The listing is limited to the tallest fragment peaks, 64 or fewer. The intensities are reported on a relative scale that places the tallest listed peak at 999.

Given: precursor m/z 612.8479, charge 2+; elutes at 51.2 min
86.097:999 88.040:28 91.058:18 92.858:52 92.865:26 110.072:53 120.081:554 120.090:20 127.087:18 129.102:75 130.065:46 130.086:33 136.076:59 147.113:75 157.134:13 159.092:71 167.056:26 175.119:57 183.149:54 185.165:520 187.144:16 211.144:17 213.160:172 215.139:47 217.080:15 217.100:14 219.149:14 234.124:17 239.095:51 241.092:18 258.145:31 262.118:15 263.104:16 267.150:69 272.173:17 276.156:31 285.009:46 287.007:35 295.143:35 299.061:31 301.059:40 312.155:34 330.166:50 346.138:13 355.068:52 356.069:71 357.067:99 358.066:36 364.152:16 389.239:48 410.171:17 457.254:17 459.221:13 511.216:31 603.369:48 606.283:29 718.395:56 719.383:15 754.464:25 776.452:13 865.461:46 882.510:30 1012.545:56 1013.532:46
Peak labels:
147.113  y1 +K
276.156  y2 +E
389.239  y3 +L
603.369  y5 +TL
718.395  y6 +D
865.461  y7 +F
1012.545  y8 +F
213.160  b2 +IV
129.102  y1-H2O
130.086  y1-NH3
258.145  y2-H2O
185.165  a2
187.144  int(TL-CO)
215.139  int(TL)
217.080  int(DT)
263.104  int(FD)
267.150  int(FF-CO)
295.143  int(FF)
312.155  int(DTL-H2O)
330.166  int(DTL)
346.138  int(FDT-H2O)
364.152  int(FDT)
410.171  int(FFD)
511.216  int(FFDT)
86.097  imm. L/I
88.040  imm. D
120.081  imm. F
Leading candidate: IVFFDTLLEK
Estimated probability: 0.99
Mods: none
Elemental formula: C60H93N11O16
Monoisotopic mass: 1223.6802 Da
Error: +0.9 ppm
Neutral mass: 1223.681 Da

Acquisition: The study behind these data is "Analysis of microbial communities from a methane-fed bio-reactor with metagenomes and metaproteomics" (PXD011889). Microbial communities from a methane-fed bioreactor using selenate as the electron acceptor were studied to link community members to methane oxidation and selenate reduction. Metagenomes from biological replicates served as the protein database for metaproteomic detection of expressed proteins. Sample details: organism: bioreactor microbial community (Methylocystis, Pseudoxanthomonas, Meiothermus); treatment: methane with selenate as electron acceptor. The proteins underwent trypsin digestion. The fragmentation method was HCD, and the measurements were made on Q Exactive Plus.